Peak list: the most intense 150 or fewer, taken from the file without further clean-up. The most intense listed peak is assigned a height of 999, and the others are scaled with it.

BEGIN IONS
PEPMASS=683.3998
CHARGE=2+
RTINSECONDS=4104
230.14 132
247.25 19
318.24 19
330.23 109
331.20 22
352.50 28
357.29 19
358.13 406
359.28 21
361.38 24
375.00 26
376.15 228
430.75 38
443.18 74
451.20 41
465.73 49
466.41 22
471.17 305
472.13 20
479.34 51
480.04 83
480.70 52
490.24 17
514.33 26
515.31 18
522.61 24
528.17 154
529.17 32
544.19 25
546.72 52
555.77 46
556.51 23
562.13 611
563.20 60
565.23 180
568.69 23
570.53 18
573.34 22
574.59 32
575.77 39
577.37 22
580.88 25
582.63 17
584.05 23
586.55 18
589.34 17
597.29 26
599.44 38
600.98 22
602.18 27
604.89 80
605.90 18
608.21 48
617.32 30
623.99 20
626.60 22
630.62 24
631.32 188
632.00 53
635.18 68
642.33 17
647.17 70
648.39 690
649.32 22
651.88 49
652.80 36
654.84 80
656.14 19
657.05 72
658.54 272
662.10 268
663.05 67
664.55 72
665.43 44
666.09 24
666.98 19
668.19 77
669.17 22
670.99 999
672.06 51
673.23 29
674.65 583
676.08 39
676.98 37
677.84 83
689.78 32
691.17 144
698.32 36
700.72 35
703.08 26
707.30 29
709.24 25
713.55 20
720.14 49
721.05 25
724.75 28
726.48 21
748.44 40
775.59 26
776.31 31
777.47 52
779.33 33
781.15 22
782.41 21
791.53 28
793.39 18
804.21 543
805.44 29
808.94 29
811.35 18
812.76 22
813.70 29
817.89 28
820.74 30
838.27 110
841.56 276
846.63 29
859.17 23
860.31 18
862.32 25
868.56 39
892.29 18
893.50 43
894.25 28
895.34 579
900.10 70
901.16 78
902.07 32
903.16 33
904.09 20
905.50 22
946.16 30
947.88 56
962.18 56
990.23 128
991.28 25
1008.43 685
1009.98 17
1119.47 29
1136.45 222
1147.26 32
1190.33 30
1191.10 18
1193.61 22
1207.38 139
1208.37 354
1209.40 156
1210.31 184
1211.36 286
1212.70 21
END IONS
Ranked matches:
1. [TMT6plex]-QLGFEWK[TMT6plex] 0.98
PTMs: a TMT 6/10/11-plex tag on the N-terminus and a TMT 6/10/11-plex tag on K7; Matched intensity: 36%; Bonds covered: 6 of 6; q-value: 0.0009; Protein: 5'-AMP-activated protein kinase catalytic subunit alpha-2 (Prkaa2, Q8BRK8); Location: 425-431; Species: Mus musculus
Fragment matches: 376.15 -> y1+, 562.13 -> y2+, 691.17 -> y3+, 838.27 -> y4+, 895.34 -> y5+, 1008.43 -> y6+, 358.13 -> b1+, 471.17 -> b2+, 528.17 -> b3+, 804.21 -> b5+, 544.19 -> y2-H2O+, 330.23 -> a1+, 443.18 -> a2+, 674.65 -> prec-H2O++, 359.28 -> b1+ M+1, 472.13 -> b2+ M+1, 529.17 -> b3+ M+1, 563.20 -> y2+ M+1

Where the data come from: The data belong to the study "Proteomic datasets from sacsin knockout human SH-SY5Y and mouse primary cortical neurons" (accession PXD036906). Species sampled: Mus musculus. Protein digestion was performed with trypsin. Fragmentation mode: CID. The fragment scans are low resolution (about ±0.5 m/z).